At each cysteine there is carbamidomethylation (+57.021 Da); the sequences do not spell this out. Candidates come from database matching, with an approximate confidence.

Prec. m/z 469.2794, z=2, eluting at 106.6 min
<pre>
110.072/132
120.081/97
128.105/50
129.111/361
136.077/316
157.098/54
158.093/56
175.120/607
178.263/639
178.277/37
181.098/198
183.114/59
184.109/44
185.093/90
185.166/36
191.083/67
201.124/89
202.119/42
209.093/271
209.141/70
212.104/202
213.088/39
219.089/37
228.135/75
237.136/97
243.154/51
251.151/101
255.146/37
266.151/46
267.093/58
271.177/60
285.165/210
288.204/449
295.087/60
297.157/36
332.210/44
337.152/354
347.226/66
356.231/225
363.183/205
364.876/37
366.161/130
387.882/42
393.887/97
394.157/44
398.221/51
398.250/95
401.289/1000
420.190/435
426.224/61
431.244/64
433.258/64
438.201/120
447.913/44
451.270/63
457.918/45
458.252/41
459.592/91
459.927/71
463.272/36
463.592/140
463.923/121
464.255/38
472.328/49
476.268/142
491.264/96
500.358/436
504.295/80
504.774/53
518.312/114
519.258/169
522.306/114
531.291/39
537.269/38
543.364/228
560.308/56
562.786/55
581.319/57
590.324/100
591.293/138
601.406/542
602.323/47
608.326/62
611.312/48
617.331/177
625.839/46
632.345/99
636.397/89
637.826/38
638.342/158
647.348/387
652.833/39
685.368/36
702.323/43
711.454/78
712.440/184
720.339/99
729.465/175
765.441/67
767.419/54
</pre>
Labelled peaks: 175.120 is y(1) +R | 288.204 is y(2) +I | 401.289 is y(3) +I | 500.358 is y(4) +V | 601.406 is y(5) +T | 729.465 is y(6) +Q | 209.093 is b(2) +[-17.0265]-QP | 337.152 is b(3) +Q | 438.201 is b(4) +T | 537.269 is b(5) +V | 158.093 is y(1)-NH3 | 271.177 is y(2)-NH3 | 711.454 is y(6)-H2O | 712.440 is y(6)-NH3 | 356.231 is y(6)-H2O++ | 191.083 is b(2)-H2O | 420.190 is b(4)-H2O | 519.258 is b(5)-H2O | 632.345 is b(6)-H2O | 181.098 is a(2) | 183.114 is internal TV-H2O | 201.124 is internal TV
Matches:
1. [-17.0265]-QPQTVIIR, 0.99
Modified residues: cyclisation to pyroglutamate on the N-terminus
Precursor error: +5.3 ppm
Intensity explained: 44%
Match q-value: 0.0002
Order not fixed by the main ion series: Q1-P2

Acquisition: This one is from Rhizobium etli CFN 42. Sample details: strain: CFN42; material: bacteroids from root nodules; setting: symbiosis with Phaseolus vulgaris; time: 18 days post-inoculation. Digestion of the proteins employed trypsin. Acquisition: HCD on LTQ.